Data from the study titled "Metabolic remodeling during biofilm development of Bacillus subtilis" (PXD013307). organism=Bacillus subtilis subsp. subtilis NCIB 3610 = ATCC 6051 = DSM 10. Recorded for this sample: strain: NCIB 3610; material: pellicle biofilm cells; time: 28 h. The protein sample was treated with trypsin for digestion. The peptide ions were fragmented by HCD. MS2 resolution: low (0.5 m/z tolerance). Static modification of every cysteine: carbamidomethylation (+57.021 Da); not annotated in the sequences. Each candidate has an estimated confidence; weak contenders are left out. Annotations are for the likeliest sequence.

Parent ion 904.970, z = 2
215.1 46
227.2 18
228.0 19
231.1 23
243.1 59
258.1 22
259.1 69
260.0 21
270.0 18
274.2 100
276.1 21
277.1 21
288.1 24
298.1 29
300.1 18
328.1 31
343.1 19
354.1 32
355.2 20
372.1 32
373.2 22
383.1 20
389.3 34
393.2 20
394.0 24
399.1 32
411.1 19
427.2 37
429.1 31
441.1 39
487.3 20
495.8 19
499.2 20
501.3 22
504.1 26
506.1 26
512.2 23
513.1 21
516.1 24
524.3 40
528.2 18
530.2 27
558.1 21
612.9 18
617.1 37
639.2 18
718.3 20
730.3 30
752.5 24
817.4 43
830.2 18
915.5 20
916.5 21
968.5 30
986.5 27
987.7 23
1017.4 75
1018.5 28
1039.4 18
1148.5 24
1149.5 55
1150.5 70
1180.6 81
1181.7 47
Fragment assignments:
274.2	y2 +VR
389.3	y3 +D
504.1	y4 +D
617.1	y5 +I
730.3	y6 +I
817.4	y7 +S
1017.4	y9 +LS
1180.6	y10 +Y
243.1	b2 +IE
372.1	b3 +E
558.1	b5 +SV
354.1	b3-H2O
441.1	b4-H2O
215.1	a2
530.2	a5
1018.5	y9 iso1
1181.7	y10 iso1
Interpretation: IEESVAYLSSIIDDVR
Est. probability: 0.99
Chemical formula: C79H129N19O29
Matched intensity: 39%
Bond coverage: 11 of 15
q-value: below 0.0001